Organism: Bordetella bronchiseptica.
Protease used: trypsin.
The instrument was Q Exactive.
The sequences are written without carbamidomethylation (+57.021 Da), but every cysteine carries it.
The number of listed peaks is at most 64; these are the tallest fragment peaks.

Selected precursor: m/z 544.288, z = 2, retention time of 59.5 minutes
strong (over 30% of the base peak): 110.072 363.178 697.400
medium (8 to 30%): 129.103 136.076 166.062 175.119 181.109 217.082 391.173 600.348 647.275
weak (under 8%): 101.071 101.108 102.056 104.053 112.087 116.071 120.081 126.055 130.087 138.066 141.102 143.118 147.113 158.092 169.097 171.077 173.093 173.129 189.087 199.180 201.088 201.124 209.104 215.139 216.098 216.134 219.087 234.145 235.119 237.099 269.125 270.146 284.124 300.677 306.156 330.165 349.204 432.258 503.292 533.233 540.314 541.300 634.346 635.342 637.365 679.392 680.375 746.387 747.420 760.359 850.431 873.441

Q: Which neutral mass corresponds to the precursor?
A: 1086.561 Da; that is (m/z − 1.00728) times 2.

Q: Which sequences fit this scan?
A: (-17.03)-QAAHPPATVGR (prob. 99%)

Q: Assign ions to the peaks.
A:
175.119	y1
432.258	y4
503.292	y5
600.348	y6
300.677	y6++
697.400	y7
349.204	y7++
391.173	b4
158.092	y1-NH3
679.392	y7-H2O
680.375	y7-NH3
363.178	a4
141.102	PA-CO internal
169.097	PA internal
173.093	AT internal
173.129	TV-CO internal
181.109	AH-CO internal
201.124	TV internal
209.104	AH internal
235.119	HP internal
270.146	PAT internal
306.156	AHP internal
101.071	imm. Q
110.072	imm. H
112.087	imm. R-NH3
Probably co-isolated: SELLNENDR, 2+, precursor 545.26. Ions: b2 217.082, b3 330.165, y4 533.233, y5 647.275, y6 760.359, y7 873.441